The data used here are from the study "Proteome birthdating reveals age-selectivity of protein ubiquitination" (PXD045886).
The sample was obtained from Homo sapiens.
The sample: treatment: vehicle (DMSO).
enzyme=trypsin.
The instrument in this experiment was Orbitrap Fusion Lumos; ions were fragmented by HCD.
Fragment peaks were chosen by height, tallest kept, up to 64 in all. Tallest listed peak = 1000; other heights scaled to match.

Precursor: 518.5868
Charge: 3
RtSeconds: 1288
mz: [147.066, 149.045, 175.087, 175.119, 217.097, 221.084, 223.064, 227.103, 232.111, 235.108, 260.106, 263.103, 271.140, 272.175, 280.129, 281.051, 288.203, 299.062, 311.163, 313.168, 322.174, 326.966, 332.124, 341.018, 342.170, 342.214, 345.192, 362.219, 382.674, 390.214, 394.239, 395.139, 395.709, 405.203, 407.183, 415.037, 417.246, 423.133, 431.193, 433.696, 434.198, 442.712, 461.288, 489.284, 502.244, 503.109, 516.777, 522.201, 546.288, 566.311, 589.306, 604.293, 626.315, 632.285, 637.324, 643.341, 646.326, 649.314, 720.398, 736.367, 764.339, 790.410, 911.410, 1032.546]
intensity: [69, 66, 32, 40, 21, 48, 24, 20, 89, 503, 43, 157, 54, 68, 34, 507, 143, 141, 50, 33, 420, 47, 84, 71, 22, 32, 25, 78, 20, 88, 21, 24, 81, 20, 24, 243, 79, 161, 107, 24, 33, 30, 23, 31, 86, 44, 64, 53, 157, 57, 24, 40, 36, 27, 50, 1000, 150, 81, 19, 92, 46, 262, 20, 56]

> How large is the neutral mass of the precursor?
A neutral mass of 1552.739 Da follows from (m/z − 1.00728) × 3.

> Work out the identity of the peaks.
y1 +R 175.119
y2 +I 288.203
y3 +E 417.246
y4 +E 546.288
y5 +P 643.341
y5++ 322.174
y6 +F 790.410
y6++ 395.709
y7 +K(gg) 1032.546
y7++ 516.777
y8++ +V 566.311
y9++ +C(cam) 646.326
b2 +DF 263.103
b3 +C(cam) 423.133
b4 +V 522.201
b5 +K(gg) 764.339
b5++ 382.674
b6 +F 911.410
y5-NH3 626.315
y5-H2O++ 313.168
y9-H2O++ 637.324
a2 235.108
a3 395.139
PE internal 227.103
C(cam)V-CO internal 232.111
C(cam)V internal 260.106
VK(gg) internal 342.214
K(gg)F-CO internal 362.219
K(gg)F internal 390.214
VK(gg)F internal 489.284
C(cam)VK(gg) internal 502.244
FC(cam)VK(gg) internal 649.314

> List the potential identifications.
{"DFC(cam)VK(gg)FPEEIR": "very high"}